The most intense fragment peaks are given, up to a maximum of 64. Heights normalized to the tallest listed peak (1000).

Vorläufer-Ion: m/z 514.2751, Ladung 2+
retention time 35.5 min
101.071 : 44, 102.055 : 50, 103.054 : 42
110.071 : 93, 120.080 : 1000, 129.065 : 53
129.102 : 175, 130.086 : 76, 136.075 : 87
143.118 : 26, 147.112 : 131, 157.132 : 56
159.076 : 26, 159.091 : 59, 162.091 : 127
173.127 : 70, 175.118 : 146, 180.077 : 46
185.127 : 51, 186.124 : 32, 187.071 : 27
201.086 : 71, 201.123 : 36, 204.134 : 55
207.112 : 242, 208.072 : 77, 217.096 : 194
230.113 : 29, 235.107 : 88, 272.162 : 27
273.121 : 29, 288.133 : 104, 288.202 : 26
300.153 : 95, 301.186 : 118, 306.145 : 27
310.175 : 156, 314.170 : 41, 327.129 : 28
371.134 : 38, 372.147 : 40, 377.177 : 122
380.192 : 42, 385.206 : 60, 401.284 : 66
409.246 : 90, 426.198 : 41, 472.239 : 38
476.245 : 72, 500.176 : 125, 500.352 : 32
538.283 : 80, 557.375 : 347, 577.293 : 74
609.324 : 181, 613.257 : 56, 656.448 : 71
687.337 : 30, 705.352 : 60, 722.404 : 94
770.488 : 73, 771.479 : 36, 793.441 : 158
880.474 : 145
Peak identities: 120.08 is imm F, 207.11 is a2, 217.10 is b2-H2O, 609.32 is y5, 129.10 is y1-H2O, 793.44 is y7, 310.18 is y2, 880.47 is y8, 147.11 is y1, 288.13 is b3-H2O, 300.15 is internal AEV, 722.40 is y6, 409.25 is y3, 235.11 is b2, 136.08 is imm Y, 538.28 is y4, 130.09 is y1-NH3, 201.09 is internal AE, 385.21 is internal AIAE, 157.13 is internal AI-CO, 185.13 is internal AI, 102.06 is imm E, 314.17 is internal IAE, 272.16 is internal SAI, 306.15 is b3, 159.08 is internal SA
Proposed sequence: FSAIAEVYK
ID confidence: 0.99
Alternative assignments: -
PTMs: none; Chemical formula: C49H74N10O14; Theoretical neutral mass: 1026.5386 Da; Explained intensity: 58%; Bonds covered: 8 of 8; Precursor neutral mass: 1026.536 Da; Stretches of unproven order: none
Likely interfering peptide: AGENVGVLLR (2+, m/z 514.30): 129.07 is b2, 175.12 is y1, 288.20 is y2, 372.15 is b4, 401.28 is y3, 500.35 is y4, 557.38 is y5, 656.45 is y6, 770.49 is y7

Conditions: Digest: trypsin. Instrument | Q Exactive HF.